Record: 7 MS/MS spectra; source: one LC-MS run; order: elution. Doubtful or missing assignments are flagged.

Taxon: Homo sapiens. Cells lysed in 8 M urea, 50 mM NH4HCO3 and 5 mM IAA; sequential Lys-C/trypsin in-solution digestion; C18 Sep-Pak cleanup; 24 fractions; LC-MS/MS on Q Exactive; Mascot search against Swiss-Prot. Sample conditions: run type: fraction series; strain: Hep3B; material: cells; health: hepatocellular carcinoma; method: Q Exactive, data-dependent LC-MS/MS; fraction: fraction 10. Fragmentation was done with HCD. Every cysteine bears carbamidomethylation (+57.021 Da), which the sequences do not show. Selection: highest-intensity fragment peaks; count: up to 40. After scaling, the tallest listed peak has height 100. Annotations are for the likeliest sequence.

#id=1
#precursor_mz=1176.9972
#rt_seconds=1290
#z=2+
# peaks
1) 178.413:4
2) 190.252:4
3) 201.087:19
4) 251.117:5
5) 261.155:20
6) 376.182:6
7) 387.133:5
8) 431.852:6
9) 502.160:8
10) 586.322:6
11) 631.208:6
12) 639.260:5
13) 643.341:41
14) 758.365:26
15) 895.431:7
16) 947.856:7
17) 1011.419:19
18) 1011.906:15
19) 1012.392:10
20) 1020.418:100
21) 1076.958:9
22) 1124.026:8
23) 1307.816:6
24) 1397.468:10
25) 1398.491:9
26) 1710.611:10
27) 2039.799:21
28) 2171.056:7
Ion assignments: 261.155 -> y2, 376.182 -> y3, 586.322 -> y5, 643.341 -> y6, 758.365 -> y7, 895.431 -> y8, 2039.799 -> y17, 1020.418 -> y17^2+, 1076.958 -> y18^2+, 201.087 -> b2, 1011.419 -> y17-H2O^2+, 1011.906 -> y17-NH3^2+, 387.133 -> int. PCE, 502.160 -> int. PCED
Peptide call: AEIPCEDEQEQEHN(+0.98)GPLDNK (prob. 0.90)

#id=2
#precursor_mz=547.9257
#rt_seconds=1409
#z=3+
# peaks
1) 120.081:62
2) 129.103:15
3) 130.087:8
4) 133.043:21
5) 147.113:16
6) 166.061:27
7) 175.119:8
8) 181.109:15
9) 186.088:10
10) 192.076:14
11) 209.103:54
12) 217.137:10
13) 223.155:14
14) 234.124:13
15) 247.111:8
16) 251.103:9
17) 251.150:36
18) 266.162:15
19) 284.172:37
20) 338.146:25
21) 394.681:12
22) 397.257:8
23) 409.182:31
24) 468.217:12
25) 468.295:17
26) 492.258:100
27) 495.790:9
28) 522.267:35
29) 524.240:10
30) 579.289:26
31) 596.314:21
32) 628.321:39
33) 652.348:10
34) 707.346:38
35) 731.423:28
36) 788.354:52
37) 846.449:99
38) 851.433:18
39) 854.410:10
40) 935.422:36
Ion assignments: 147.113 -> y1, 284.172 -> y2, 397.257 -> y3, 468.295 -> y4, 628.321 -> y5, 788.354 -> y6, 394.681 -> y6^2+, 935.422 -> y7, 468.217 -> y7^2+, 209.103 -> b2, 338.146 -> b3, 409.182 -> b4, 522.267 -> b5, 579.289 -> b6, 707.346 -> b7, 854.410 -> b8, 129.103 -> y1-H2O, 130.087 -> y1-NH3, 266.162 -> y2-H2O, 181.109 -> a2, 186.088 -> int. GQ, 223.155 -> int. LH-CO, 251.150 -> int. LH, 120.081 -> imm F, 133.043 -> imm C(cam)
Peptide call: AHEALGQFCCALHK (prob. 0.99)

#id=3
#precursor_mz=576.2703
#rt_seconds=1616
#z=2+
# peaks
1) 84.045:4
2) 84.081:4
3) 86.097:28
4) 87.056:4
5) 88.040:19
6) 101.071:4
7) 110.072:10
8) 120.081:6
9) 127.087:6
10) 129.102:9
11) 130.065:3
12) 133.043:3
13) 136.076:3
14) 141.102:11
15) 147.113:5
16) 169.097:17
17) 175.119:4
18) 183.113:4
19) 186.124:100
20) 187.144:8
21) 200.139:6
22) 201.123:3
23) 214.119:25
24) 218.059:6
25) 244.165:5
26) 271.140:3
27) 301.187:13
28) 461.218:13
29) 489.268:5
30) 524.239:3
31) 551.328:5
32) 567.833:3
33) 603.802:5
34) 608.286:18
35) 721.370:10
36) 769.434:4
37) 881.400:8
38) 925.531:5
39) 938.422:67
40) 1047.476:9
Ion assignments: 147.113 -> y1, 244.165 -> y2, 301.187 -> y3, 461.218 -> y4, 608.286 -> y5, 721.370 -> y6, 881.400 -> y7, 938.422 -> y8, 214.119 -> b2, 271.140 -> b3, 129.102 -> y1-H2O, 87.056 -> a1, 186.124 -> a2, 218.059 -> int. GC, 84.081 -> imm K-NH3, 86.097 -> imm L/I, 120.081 -> imm F, 133.043 -> imm C(cam)
Peptide call: NVGCIFCGPK (prob. 0.99)

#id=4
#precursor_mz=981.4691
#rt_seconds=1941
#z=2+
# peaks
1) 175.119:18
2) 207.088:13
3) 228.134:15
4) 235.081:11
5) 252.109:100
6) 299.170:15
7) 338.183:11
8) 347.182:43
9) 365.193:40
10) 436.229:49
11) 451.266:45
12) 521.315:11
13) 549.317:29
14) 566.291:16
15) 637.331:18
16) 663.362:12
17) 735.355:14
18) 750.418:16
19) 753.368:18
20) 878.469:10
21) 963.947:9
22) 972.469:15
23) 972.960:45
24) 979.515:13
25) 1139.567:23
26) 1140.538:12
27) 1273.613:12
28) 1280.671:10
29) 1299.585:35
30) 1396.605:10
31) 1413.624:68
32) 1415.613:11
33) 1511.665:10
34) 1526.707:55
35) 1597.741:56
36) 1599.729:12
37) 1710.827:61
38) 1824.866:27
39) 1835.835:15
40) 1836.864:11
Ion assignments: 175.119 -> y1, 338.183 -> y2, 451.266 -> y3, 566.291 -> y4, 637.331 -> y5, 750.418 -> y6, 878.469 -> y7, 979.515 -> y8, 1299.585 -> y10, 1413.624 -> y11, 1526.707 -> y12, 1597.741 -> y13, 1710.827 -> y14, 1824.866 -> y15, 252.109 -> b2, 365.193 -> b3, 436.229 -> b4, 549.317 -> b5, 663.362 -> b6, 1511.665 -> b13, 1396.605 -> y11-NH3, 235.081 -> b2-NH3, 347.182 -> b3-H2O, 521.315 -> a5, 972.469 -> precursor-H2O^2+, 972.960 -> precursor-NH3^2+, 228.134 -> int. NL, 299.170 -> int. NLA
Peptide call: HNLALNCCTQLADLYR (prob. 0.99)

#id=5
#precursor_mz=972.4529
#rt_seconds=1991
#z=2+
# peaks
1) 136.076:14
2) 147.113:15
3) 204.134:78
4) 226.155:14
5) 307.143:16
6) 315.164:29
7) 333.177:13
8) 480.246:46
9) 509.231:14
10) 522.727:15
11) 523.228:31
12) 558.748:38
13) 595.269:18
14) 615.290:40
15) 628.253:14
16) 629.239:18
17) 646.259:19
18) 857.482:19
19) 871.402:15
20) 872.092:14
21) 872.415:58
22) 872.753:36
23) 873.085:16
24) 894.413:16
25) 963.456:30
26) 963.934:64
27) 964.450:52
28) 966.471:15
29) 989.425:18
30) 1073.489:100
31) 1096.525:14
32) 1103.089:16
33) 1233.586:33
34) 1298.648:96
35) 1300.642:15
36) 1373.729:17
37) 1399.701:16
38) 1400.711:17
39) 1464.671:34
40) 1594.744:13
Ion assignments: 147.113 -> y1, 204.134 -> y2, 333.177 -> y3, 480.246 -> y4, 595.269 -> y5, 1073.489 -> y9, 1298.648 -> y11, 1399.701 -> y12, 894.413 -> y15^2+, 646.259 -> b6, 871.402 -> b8, 1464.671 -> b13, 315.164 -> y3-H2O, 628.253 -> b6-H2O, 629.239 -> b6-NH3, 963.456 -> precursor-H2O^2+, 963.934 -> precursor-NH3^2+, 226.155 -> int. PK, 1400.711 -> y12 isotope
Peptide call: VGNCNTPKPSFFDFEGK (prob. 0.99)

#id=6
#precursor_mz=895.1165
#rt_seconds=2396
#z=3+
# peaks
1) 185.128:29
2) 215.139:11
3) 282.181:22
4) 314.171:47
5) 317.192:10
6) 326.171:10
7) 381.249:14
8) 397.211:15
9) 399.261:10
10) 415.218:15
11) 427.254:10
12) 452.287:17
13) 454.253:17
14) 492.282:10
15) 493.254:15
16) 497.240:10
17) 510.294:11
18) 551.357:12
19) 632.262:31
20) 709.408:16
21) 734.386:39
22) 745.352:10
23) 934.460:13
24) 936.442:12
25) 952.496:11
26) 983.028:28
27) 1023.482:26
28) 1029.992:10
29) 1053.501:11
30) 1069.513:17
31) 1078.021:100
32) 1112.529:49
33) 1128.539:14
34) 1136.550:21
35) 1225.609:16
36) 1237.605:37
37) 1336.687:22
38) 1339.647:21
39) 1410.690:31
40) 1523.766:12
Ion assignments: 317.192 -> y3, 454.253 -> y4, 709.408 -> y7, 952.496 -> y9, 1112.529 -> y10, 1225.609 -> y11, 1339.647 -> y12, 1410.690 -> y13, 1523.766 -> y14, 1078.021 -> y21^2+, 1128.539 -> y22^2+, 185.128 -> b2, 314.171 -> b3, 427.254 -> b4, 1069.513 -> y21-NH3^2+, 510.294 -> b5-H2O, 399.261 -> a4, 215.139 -> int. LT, 415.218 -> int. AELT
Peptide call: LAELTPGFSGADIANICNEAALHAAR isolated at M+1 (prob. 0.90)

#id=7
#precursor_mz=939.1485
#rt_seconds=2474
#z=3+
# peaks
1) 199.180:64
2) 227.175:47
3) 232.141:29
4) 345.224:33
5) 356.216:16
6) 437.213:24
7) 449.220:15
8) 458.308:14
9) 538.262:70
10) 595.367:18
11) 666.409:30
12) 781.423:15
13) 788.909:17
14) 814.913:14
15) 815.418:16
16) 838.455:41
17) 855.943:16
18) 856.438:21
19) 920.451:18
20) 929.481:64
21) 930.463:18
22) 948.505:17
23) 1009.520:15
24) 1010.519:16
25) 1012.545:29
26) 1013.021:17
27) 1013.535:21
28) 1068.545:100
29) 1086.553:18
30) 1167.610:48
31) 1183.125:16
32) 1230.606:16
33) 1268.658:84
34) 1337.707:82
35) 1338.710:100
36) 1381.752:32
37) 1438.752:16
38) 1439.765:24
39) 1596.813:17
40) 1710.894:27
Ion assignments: 232.141 -> y2, 345.224 -> y3, 458.308 -> y4, 595.367 -> y5, 666.409 -> y6, 781.423 -> y7, 838.455 -> y8, 1068.545 -> y10, 1167.610 -> y11, 1268.658 -> y12, 1381.752 -> y13, 1710.894 -> y16, 855.943 -> y16^2+, 227.175 -> b2, 356.216 -> b3, 1086.553 -> b10-H2O, 199.180 -> a2, 437.213 -> int. DAHI, 856.438 -> y16^2+ isotope
Peptide call: LLENSSFEAINSQLTVETGDAHIIGR isolated at M+1 (prob. 0.40); or LLENSSFEAIN(+0.98)SQLTVETGDAHIIGR (prob. 0.40); or LLENSSFEAINSQ(+0.98)LTVETGDAHIIGR (prob. 0.10)